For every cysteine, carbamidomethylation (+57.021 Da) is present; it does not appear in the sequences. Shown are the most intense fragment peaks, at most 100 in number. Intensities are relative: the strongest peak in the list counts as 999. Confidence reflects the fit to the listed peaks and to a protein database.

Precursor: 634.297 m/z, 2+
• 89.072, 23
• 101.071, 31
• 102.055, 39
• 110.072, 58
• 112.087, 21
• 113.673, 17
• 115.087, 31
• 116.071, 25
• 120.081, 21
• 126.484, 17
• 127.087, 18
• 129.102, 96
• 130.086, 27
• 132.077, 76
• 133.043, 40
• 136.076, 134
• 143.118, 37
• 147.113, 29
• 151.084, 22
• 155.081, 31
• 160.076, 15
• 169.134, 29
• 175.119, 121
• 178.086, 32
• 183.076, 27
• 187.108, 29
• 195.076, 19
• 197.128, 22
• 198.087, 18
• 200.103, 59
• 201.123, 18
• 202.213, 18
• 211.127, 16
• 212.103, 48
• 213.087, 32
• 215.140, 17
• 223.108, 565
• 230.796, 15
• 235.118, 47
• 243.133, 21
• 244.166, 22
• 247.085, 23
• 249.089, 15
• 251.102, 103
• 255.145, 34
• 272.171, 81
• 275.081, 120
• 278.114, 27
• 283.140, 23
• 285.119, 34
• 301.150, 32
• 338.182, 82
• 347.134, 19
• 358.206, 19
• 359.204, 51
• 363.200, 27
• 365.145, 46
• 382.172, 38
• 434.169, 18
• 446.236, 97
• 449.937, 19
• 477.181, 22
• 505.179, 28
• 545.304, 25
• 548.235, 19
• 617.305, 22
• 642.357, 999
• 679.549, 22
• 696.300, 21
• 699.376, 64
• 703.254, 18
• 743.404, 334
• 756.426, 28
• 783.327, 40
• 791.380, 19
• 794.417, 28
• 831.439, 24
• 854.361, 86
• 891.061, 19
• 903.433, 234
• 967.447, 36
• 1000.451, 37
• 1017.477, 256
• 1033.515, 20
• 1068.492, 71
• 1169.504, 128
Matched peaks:
- Y immonium, 136.076
- y1, 175.119
- y7, 854.361
- y2, 338.182
- y9, 1068.492
- b2, 200.103
- y6, 783.327
- y8, 967.447
- b3, 301.150
- Q immonium, 101.071
- b2-NH3, 183.076
- b3-H2O, 283.140
- R-NH3 immonium, 112.087
- y5, 696.300
Suggested sequence: AQTLASDQDYR - fairly confident
Modifications: none; Theoretical neutral mass: 1266.5840 Da; Bond coverage: 7 of 10; From protein: Nebulin-related-anchoring protein (Nrap, Q80XB4); Protein positions: 1126-1136; Measured neutral mass: 1266.579 Da

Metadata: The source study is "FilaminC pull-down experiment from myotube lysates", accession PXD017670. Organisms in this study: Homo sapiens and Mus musculus. Conditions of this sample: strain: C2 myotubes; material: myotube lysate pull-down eluate (gel band). The digestion used trypsin. The instrument used was Q Exactive. These are deconvoluted peaks, so an ion of higher charge, the precursor included, can appear at its 1+ m/z.